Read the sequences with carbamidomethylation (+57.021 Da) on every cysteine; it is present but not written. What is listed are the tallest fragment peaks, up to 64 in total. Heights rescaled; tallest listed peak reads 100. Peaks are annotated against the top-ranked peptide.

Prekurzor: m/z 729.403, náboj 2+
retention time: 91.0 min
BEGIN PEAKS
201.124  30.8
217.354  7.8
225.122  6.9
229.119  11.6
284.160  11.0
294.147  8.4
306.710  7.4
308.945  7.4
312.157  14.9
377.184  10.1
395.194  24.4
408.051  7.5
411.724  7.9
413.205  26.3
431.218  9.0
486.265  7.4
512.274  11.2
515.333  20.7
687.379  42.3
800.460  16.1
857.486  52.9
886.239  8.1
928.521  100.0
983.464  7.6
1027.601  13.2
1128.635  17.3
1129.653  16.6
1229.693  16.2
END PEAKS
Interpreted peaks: y5 = 515.333; y7 = 687.379; y8 = 800.460; y9 = 857.486; y10 = 928.521; y11 = 1027.601; y12 = 1128.635; y13 = 1229.693; b2 = 229.119; b4 = 431.218; b3-H2O = 312.157; b4-H2O = 413.205; b5-H2O = 512.274; a2 = 201.124
Peptide call: EVTTVAGIGDVLGAR (very high)
PTMs: none | Formula: C62H108N18O22 | Monoisotopic mass: 1456.7886 Da | Intensity explained: 73% | Bond coverage: 8 of 14 | Source protein: Barrier-to-autointegration factor-like protein (BV898_00836, A0A1W0XCC1) | Location: 104-118 | Organism: Hypsibius exemplaris | Neutral mass: 1456.791 Da

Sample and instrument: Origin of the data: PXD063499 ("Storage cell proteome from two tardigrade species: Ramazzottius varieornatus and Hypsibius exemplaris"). Species in the dataset: Ramazzottius varieornatus and Hypsibius exemplaris. Recorded for this sample: material: storage cells; treatment: starved 48 h. The sample was digested using trypsin. Spectra were acquired by HCD fragmentation; the instrument was Orbitrap Exploris 480.